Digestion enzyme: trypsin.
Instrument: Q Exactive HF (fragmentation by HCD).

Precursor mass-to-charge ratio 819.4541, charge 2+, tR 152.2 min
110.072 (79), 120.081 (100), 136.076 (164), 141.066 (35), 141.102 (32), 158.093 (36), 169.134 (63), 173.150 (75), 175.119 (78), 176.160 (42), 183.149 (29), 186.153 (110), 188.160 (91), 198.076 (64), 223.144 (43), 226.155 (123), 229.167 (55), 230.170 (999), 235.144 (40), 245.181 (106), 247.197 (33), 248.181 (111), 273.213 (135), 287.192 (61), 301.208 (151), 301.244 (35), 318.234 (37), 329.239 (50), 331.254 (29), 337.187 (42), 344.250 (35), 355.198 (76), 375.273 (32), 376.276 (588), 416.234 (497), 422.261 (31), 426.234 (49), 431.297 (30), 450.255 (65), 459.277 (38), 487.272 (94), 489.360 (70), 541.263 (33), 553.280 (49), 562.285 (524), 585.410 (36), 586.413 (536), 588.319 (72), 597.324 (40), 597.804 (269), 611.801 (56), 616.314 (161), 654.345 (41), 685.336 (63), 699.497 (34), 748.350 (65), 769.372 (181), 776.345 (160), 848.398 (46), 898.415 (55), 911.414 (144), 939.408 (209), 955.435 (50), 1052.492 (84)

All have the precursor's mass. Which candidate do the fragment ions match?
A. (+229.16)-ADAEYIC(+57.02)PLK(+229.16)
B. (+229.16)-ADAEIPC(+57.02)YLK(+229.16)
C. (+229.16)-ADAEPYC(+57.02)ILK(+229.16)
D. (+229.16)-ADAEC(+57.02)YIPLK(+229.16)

Candidate D: (+229.16)-ADAEC(+57.02)YIPLK(+229.16). Ion matches (b and y): 8 for A, 6 for B, 6 for C and 11 for D.

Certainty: secure
What each peak is: 230.17 is whole tag; 376.28 is y1; 586.41 is y3; 416.23 is b2; 939.41 is b6; 136.08 is immonium Y; 616.31 is b4; 776.35 is b5; 301.21 is b1; 911.41 is a6; 273.21 is a1; 487.27 is b3; 1052.49 is b7; 588.32 is a4; 489.36 is y2; 748.35 is a5; 459.28 is a3; 699.50 is y4